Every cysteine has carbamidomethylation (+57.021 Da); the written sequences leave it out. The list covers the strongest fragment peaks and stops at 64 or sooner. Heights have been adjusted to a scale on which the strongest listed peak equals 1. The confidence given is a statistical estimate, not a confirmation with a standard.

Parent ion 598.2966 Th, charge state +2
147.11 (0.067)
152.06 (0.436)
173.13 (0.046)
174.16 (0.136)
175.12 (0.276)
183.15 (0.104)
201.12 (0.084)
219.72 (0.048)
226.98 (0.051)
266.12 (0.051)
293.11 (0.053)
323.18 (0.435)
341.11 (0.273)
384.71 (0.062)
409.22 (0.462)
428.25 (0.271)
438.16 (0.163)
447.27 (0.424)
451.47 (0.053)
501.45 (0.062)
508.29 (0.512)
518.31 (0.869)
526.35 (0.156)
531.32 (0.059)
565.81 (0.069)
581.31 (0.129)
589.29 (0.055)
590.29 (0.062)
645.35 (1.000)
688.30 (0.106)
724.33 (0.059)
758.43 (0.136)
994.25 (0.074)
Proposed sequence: [-17.0265]-QDNPLHVSFR, confident
Calculated monoisotopic mass: 1194.5782 Da
Precursor mass error: +0.4 ppm
Matched intensity: 60%
Bonds covered: 6 of 9
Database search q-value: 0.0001
Protein match: Mediator of RNA polymerase II transcription subunit 6 (mdt-6, Q9N337)
Measured neutral mass: 1194.579 Da
Residues whose order the peaks leave open: Q1-N3, S8-F9
Assignments:
- y1 +R, 175.12
- y3 +SF, 409.22
- y4 +V, 508.29
- y5 +H, 645.35
- y5^2+, 323.18
- y6 +L, 758.43
- y7^2+ +P, 428.25
- b3 +[-17.0265]-QDN, 341.11
- b4 +P, 438.16
- b6 +LH, 688.30
- precursor-18^2+, 589.29
- internal PLHV, 447.27

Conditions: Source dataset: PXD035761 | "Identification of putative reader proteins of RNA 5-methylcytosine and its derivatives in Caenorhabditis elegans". Taxonomy: Caenorhabditis elegans. Recorded for this sample: material: whole worm lysate, RNA bait pulldown; time: gravid adult; medium: NGM plates with E. coli HB101. The digest was prepared with trypsin. Recorded on Q Exactive. Processing: isotope clusters collapsed and converted to charge 1; other peaks left as measured.